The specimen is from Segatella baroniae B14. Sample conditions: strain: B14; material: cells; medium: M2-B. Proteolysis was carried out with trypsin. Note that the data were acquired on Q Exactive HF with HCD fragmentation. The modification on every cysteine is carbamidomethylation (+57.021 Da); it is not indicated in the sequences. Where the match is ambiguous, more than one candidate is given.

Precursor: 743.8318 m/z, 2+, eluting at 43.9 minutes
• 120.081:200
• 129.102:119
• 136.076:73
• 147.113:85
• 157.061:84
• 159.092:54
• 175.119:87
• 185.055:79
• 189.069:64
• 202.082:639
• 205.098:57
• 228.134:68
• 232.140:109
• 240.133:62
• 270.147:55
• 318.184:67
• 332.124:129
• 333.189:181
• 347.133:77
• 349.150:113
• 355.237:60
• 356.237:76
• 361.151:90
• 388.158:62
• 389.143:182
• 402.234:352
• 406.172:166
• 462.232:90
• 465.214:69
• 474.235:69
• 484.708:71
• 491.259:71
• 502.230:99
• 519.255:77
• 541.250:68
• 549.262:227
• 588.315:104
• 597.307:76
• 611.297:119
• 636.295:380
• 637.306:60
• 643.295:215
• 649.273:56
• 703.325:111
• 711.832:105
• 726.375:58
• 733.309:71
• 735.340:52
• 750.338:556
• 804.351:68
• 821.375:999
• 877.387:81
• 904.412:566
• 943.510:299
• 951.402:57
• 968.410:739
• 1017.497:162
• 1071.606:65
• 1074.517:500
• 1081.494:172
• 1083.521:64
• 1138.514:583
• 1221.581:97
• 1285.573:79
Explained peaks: 120.081 immonium F; 175.119 y(1); 185.055 b(2)-NH3; 202.082 b(2); 205.098 internal-FG; 232.140 y(2); 318.184 internal-FGL; 332.124 b(3)-NH3; 333.189 y(3); 349.150 b(3); 388.158 b(4)-H2O; 389.143 b(4)-NH3; 406.172 b(4); 462.232 y(4); 465.214 internal-FGLM(ox); 484.708 y(9) 2+; 491.259 a(5); 502.230 b(5)-NH3; 519.255 b(5); 541.250 y(10) 2+; 549.262 y(5); 611.297 y(12)-CH4SO 2+; 636.295 y(6); 643.295 y(12) 2+; 711.832 precursor-CH4SO 2+; 733.309 y(7)-NH3; 750.338 y(7); 804.351 y(8)-NH3; 821.375 y(8); 904.412 y(9)-CH4SO; 968.410 y(9); 1017.497 y(10)-CH4SO; 1074.517 y(11)-CH4SO; 1081.494 y(10); 1138.514 y(11); 1221.581 y(12)-CH4SO; 1285.573 y(12)
Best match: SNFGLM(ox)ANSSETGR
Match probability: 99%
Runners-up: none close
PTMs: oxidation on M6
Chemical formula: C59H95N19O24S
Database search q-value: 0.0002
Source protein: Peptidyl-prolyl cis-trans isomerase family protein (PBR_2815, D8DZV4)
Species: Segatella baroniae
Measured neutral mass: 1485.649 Da